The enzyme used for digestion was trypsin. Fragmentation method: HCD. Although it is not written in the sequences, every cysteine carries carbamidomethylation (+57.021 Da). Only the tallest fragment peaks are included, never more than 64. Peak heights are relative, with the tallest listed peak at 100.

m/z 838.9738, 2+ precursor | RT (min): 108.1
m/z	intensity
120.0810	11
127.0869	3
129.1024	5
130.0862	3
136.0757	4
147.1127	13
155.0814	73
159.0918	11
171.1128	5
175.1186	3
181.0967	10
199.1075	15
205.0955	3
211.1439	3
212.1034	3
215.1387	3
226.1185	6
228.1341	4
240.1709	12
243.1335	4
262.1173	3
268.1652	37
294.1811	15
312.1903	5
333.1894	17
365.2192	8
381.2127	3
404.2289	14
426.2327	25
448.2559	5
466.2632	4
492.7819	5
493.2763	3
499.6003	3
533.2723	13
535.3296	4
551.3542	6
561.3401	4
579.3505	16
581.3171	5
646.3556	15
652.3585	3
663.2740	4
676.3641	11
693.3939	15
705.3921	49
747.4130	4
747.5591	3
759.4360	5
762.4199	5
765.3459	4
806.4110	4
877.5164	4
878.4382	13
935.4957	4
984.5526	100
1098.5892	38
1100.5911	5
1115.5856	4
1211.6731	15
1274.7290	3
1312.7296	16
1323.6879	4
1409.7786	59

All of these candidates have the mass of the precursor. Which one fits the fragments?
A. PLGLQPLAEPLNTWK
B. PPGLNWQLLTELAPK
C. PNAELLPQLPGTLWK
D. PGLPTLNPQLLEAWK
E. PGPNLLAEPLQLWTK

Option D. Matched b and y ions by option: 6 for A, 3 for B, 3 for C, 19 for D and 2 for E.

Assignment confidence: 0.99
Peaks accounted for: a(2)+ = 127.0869; y(1)-H2O+ = 129.1024; y(1)-NH3+ = 130.0862; y(1)+ = 147.1127; b(2)+ = 155.0814; immonium W = 159.0918; internal GL = 171.1128; internal PT-H2O = 181.0967; internal PT = 199.1075; internal LP = 211.1439; internal NP = 212.1034; internal TL = 215.1387; internal PQ = 226.1185; internal LN = 228.1341; a(3)+ = 240.1709; internal LE = 243.1335; b(3)+ = 268.1652; internal LPT-H2O = 294.1811; internal LPT = 312.1903; y(2)+ = 333.1894; b(4)+ = 365.2192; y(3)+ = 404.2289; internal PTLN = 426.2327; b(5)-H2O+ = 448.2559; b(5)+ = 466.2632; y(8)++ = 492.7819; y(4)+ = 533.2723; a(6)+ = 551.3542; b(6)-H2O+ = 561.3401; b(6)+ = 579.3505; y(5)+ = 646.3556; b(7)-NH3+ = 676.3641; b(7)+ = 693.3939; y(12)++ = 705.3921; y(6)+ = 759.4360; y(8)+ = 984.5526; y(9)+ = 1098.5892; y(10)+ = 1211.6731; y(11)+ = 1312.7296; y(12)+ = 1409.7786